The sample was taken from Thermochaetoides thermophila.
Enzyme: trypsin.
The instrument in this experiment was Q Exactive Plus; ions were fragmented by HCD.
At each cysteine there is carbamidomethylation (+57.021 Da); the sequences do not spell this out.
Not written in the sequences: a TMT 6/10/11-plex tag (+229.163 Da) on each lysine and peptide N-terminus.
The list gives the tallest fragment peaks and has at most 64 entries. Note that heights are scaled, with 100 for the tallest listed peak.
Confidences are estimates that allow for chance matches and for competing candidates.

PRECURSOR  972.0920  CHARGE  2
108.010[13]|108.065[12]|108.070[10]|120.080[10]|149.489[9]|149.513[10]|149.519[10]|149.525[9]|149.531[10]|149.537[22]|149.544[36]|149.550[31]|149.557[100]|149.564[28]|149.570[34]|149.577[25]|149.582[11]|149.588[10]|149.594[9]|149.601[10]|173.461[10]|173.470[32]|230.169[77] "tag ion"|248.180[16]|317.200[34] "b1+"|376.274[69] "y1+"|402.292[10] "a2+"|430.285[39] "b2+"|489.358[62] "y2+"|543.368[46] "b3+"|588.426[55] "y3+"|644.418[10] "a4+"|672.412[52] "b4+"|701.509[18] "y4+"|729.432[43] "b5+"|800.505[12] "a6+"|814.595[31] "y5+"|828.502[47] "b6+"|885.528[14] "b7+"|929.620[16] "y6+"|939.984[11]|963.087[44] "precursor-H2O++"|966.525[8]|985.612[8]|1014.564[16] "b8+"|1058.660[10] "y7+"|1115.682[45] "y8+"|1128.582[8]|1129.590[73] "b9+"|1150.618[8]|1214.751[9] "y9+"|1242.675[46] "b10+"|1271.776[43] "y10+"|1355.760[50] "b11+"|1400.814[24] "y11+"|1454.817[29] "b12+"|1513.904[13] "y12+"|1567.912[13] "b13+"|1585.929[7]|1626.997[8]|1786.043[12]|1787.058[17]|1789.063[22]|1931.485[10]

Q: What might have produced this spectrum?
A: SLLEGVGEDLIVLK
ID confidence: 99%
Close rivals: none